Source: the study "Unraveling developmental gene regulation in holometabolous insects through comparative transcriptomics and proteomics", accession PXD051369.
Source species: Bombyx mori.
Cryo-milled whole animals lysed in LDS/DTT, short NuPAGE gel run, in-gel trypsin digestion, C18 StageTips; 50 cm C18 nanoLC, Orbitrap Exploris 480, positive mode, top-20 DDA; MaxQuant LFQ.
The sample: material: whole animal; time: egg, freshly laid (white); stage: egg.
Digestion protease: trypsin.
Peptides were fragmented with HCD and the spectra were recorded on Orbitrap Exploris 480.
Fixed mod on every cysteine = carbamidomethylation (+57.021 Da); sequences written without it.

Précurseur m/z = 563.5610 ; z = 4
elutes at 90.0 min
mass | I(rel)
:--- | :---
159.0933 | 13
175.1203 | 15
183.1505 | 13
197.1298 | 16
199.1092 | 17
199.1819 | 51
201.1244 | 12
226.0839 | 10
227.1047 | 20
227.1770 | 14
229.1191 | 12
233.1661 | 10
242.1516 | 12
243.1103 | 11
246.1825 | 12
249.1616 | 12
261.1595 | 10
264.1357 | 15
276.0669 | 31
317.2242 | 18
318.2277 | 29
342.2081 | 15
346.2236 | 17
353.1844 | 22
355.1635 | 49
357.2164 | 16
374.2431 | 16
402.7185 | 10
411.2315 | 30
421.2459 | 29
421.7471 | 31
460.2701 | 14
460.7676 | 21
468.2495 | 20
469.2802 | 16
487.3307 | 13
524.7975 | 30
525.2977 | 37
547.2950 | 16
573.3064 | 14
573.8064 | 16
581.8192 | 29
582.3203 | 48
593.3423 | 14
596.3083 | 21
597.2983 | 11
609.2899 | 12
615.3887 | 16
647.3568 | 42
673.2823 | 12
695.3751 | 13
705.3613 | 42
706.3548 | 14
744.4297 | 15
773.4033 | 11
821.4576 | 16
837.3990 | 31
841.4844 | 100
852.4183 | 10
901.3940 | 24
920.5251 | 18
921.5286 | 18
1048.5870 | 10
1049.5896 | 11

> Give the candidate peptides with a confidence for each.
KVEVHLDVQNFTPEQIQVK (confident, 99%)

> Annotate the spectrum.
y7 = 841.4844; PEQ internal = 355.1635; b9^2+ isotope = 525.2977; y7^2+ isotope = 421.7471; b9^2+ = 524.7975; b7^2+ = 411.2315; b10^2+ = 581.8192; y7^2+ = 421.2459; PEQIQ internal = 596.3083; b8^2+ = 460.7676; PEQI internal = 468.2495; b8 isotope = 921.5286; b8 = 920.5251; QIQV internal = 469.2802; b10-17^2+ isotope = 573.8064; y3 = 374.2431; b7 = 821.4576; y5 = 615.3887; b3 = 357.2164; y6 = 744.4297; b5 = 593.3423; b10-17^2+ = 573.3064; y4 = 487.3307; PEQIQV internal = 695.3751; y2 = 246.1825; b9 isotope = 1049.5896; y13^2+ = 773.4033; b7-17^2+ = 402.7185; b9 = 1048.5870

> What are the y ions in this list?
y2, y3, y4, y5, y6, y7 and y13.

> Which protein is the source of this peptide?
19.5 kDa heat shock protein (D2J4T8), residues 72 to 90; the same sequence is also encoded elsewhere (other genes: 1).

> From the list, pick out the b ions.
b3, b5, b7, b8, b9 and b10.

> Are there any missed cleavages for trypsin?
Yes: after K1 (1 in all).